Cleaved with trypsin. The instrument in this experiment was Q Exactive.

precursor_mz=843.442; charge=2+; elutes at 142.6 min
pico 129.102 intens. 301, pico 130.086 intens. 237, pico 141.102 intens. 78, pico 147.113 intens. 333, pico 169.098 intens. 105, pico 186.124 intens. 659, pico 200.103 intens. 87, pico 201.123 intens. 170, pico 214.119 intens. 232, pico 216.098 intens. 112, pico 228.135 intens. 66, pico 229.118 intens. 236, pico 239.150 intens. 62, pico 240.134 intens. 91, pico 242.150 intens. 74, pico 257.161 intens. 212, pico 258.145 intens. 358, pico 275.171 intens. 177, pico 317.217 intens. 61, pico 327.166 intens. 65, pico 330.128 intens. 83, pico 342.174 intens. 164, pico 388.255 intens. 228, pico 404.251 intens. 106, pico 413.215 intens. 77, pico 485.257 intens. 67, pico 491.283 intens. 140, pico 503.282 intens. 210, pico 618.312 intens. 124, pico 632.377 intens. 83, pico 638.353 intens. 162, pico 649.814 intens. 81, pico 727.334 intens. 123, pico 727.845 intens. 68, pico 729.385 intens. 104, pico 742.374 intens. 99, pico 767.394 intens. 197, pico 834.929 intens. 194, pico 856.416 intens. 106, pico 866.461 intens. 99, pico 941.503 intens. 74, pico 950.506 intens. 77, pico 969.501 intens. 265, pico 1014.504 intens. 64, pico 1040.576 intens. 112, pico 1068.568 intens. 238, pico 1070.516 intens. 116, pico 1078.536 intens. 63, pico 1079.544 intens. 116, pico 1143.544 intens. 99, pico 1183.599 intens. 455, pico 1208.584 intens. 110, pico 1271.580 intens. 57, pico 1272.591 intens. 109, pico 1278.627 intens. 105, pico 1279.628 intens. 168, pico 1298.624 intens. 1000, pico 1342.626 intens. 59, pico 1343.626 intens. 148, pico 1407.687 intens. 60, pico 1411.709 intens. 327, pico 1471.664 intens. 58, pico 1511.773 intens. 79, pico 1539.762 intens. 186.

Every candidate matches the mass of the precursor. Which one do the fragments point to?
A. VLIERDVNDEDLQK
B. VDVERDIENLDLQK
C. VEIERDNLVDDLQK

VEIERDNLVDDLQK, listed as C. Counting the matched b and y ions gives 9 for A, 10 for B and 17 for C.

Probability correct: 0.99
Fragment matches:
147.113	y1
275.171	y2
388.255	y3
503.282	y4
618.312	y5
729.385	y12 2+
229.118	b2
742.374	b6
856.416	b7
969.501	b8
485.257	b8 2+
1068.568	b9
1183.599	b10
1298.624	b11
649.814	b11 2+
1411.709	b12
1539.762	b13
129.102	y1-H2O
130.086	y1-NH3
257.161	y2-H2O
258.145	y2-NH3
201.123	a2
941.503	a8
1040.576	a9
1511.773	a13
834.929	prec-NH3 2+
228.135	int. NL
242.150	int. LQ
330.128	int. VDD
Probably mixed in: NVQAEEM(+15.99)VEFSSGLK/2 at m/z 842.40, with b2 214.119, y3 317.217, y4 404.251, b4 413.215, y5 491.283, y6 638.353, y7 767.394, y8 866.461, y11 1271.580, y12 1342.626